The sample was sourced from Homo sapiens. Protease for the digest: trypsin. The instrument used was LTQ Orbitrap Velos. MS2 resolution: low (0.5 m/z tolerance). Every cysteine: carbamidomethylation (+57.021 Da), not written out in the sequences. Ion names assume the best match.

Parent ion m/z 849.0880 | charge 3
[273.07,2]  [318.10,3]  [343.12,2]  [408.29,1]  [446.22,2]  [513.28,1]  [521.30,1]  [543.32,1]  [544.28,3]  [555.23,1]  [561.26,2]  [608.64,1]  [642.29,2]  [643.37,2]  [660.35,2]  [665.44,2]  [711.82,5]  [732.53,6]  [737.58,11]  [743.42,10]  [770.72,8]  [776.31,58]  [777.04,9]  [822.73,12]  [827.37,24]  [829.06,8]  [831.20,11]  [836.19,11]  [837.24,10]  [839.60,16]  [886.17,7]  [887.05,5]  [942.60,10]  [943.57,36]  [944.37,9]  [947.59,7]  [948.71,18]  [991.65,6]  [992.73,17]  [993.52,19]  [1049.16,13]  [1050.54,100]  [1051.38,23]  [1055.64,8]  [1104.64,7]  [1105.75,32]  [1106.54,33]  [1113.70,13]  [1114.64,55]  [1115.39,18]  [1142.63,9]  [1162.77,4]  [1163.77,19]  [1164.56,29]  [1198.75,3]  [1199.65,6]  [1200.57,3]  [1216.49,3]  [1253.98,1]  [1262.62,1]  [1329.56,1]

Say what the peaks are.
  1050.54 y17++
  776.31 y19+++
  1114.64 y18++
  943.57 y15++
  1105.75 y18-H2O++
  1164.56 y19++
  822.73 b14++
  743.42 y18+++
  829.06 y13++
  318.10 b3
  561.26 b5
  643.37 b6-NH3
  660.35 b6
  446.22 b4
  642.29 b6-H2O
  408.29 y3
  521.30 y4

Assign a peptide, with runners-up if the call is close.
{"FAVQDVNDVLDLEWDQHLEQK(+4)": 0.99}

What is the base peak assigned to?
The identity of the m/z 1050.54 peak is y17++: the last 17 residues (DVNDVLDLEWDQHLEQK), charge 2+.